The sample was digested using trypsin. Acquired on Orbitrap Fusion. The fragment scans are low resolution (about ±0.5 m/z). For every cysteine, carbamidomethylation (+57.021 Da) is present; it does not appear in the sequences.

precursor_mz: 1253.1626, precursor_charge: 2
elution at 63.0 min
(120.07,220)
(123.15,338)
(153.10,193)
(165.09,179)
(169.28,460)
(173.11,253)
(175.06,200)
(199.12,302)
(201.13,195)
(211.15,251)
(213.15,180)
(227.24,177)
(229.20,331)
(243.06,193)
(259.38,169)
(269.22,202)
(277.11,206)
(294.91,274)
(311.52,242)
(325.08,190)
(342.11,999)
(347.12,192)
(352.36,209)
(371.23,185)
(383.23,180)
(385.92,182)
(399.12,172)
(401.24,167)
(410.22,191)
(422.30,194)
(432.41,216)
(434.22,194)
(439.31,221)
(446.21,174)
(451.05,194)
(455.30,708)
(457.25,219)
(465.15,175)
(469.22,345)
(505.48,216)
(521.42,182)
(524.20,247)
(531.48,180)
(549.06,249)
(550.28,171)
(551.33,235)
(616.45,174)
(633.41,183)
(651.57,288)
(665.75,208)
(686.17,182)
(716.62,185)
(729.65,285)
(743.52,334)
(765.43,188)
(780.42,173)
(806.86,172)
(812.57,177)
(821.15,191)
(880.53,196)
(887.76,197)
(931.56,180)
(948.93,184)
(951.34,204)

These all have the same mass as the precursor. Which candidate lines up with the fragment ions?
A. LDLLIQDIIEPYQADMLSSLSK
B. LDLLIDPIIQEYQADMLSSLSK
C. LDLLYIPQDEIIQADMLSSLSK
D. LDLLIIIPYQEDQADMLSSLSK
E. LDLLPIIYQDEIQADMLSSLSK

Option B, LDLLIDPIIQEYQADMLSSLSK. The number of matched b and y ions is 9 for A, 12 for B, 10 for C, 9 for D and 10 for E.

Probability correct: 0.99
Peak annotations: 201.13 a2+, 211.15 b2-H2O+, 229.20 b2+, 342.11 b3+, 347.12 y3+, 434.22 y4+, 455.30 b4+, 521.42 y5+, 765.43 y7+, 780.42 b7+, 880.53 y8+, 951.34 y9+